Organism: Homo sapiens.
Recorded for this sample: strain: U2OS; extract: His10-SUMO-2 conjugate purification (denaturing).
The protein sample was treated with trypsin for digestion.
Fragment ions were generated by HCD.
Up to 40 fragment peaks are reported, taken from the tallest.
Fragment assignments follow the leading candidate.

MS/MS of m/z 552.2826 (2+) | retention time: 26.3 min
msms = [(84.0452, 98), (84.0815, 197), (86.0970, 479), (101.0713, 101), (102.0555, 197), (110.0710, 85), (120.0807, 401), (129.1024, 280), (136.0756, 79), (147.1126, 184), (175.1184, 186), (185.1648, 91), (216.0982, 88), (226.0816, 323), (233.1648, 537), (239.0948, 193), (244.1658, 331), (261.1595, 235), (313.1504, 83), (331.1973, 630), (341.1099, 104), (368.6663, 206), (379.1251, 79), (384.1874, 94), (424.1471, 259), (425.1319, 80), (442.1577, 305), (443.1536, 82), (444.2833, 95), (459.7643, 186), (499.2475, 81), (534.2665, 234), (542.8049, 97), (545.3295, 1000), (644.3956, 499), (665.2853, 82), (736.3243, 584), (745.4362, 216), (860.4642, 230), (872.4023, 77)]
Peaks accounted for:
545.3295 y(5)
331.1973 y(3)
644.3956 y(6)
86.0970 immonium L/I
244.1658 y(2)
226.0816 b(2)-H2O
442.1577 b(4)-H2O
129.1024 y(1)-H2O
860.4642 y(8)
745.4362 y(7)
102.0555 a(1)
84.0815 immonium K-NH3
147.1126 y(1)
341.1099 b(3)-H2O
84.0452 immonium E-H2O
444.2833 y(4)
216.0982 a(2)
Peptide matches:
- ENDTVTISPK (confident, 99%)
PTMs: none | Calculated monoisotopic mass: 1102.5506 Da | Mass error: +0.0 ppm